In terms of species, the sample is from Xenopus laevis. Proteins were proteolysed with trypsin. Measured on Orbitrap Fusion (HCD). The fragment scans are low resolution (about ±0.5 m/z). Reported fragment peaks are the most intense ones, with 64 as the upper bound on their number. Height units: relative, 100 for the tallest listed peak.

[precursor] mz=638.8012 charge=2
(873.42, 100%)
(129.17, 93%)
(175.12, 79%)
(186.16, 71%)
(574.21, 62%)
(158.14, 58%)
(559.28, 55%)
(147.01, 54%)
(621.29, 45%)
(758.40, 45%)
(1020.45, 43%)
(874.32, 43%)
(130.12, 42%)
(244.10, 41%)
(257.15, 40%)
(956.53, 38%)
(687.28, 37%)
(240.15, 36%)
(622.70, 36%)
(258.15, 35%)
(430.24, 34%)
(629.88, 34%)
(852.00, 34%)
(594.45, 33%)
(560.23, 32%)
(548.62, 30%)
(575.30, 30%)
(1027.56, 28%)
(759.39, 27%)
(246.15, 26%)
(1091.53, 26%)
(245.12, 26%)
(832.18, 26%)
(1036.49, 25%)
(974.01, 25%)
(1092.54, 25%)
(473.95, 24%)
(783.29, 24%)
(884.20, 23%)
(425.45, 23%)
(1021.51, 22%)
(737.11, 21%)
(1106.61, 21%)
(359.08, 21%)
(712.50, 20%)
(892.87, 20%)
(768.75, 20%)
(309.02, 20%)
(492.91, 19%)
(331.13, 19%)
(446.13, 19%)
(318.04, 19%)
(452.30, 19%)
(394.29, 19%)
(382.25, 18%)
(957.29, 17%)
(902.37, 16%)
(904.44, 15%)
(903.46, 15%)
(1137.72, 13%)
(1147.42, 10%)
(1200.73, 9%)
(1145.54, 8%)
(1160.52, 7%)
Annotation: y1 +R 175.12; y2 +A 246.15; y3 +L 359.08; y4 +A 430.24; y5 +E 559.28; y6 +Q 687.28; y7 +A 758.40; y8 +D 873.42; y9 +M[Oxidation] 1020.45; y10 +A 1091.53; b2 +NA 186.16; b3 +A 257.15; y11-NH3 1145.54; b3-NH3 240.15; a2 158.14; parent-H2O++ 629.88; y7 isotope 759.39; y8 isotope 874.32; y9 isotope 1021.51
Putative peptide: NAAM[Oxidation]DAQEALAR
How sure: 99%
Elemental formula: C50H85N17O20S; Monoisotopic mass: 1275.5877 Da; Precursor mass error: +0.1 ppm; Intensity explained: 40%; Bonds covered: 10 of 11; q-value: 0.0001; Measured neutral mass: 1275.588 Da